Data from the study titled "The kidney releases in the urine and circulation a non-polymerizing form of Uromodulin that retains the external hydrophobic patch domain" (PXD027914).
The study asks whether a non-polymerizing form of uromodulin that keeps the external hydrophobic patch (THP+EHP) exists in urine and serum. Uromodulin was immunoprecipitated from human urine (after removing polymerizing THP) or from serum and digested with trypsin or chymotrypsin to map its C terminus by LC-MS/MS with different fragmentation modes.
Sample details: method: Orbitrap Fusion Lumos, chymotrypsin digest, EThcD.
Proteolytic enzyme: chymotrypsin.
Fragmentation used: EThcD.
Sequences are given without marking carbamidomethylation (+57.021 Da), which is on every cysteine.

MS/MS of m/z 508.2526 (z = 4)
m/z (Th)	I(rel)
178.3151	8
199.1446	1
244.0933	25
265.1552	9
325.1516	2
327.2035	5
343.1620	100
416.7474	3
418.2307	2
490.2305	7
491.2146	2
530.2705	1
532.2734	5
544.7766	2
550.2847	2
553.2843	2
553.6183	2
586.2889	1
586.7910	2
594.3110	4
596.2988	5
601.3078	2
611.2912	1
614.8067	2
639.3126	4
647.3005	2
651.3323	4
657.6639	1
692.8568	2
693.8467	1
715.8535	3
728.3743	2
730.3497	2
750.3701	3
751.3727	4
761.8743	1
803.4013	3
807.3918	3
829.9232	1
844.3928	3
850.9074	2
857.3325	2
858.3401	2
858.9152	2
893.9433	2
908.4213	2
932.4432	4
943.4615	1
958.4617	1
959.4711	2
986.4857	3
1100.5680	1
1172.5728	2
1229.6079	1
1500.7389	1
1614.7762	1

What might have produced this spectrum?
  VVDSNDRERVNEAREEL, 99%

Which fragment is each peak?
[(343.1620, "VNE internal"), (532.2734, "c5"), (596.2988, "c15 3+"), (639.3126, "c16 3+"), (594.3110, "c10 2+"), (932.4432, "c8"), (651.3323, "c11 2+"), (751.3727, "c13 2+"), (807.3918, "z13 2+"), (750.3701, "z12 2+"), (715.8535, "c12 2+"), (844.3928, "z7"), (803.4013, "c7"), (893.9433, "c15 2+"), (730.3497, "z6"), (325.1516, "VNE-H2O internal"), (550.2847, "z9 2+"), (553.6183, "c14 3+ iso1"), (601.3078, "z5"), (692.8568, "z11 2+"), (850.9074, "z14 2+"), (553.2843, "c14 3+"), (614.8067, "z10 2+"), (544.7766, "c9 2+"), (908.4213, "z15 2+"), (647.3005, "c6"), (959.4711, "y8"), (858.9152, "y14 2+"), (418.2307, "c4"), (1500.7389, "z12+H"), (530.2705, "z4"), (199.1446, "b2"), (958.4617, "c16 2+"), (611.2912, "y15 3+"), (943.4615, "z8"), (1614.7762, "z13+H"), (1100.5680, "z9+H"), (1229.6079, "z10+H")]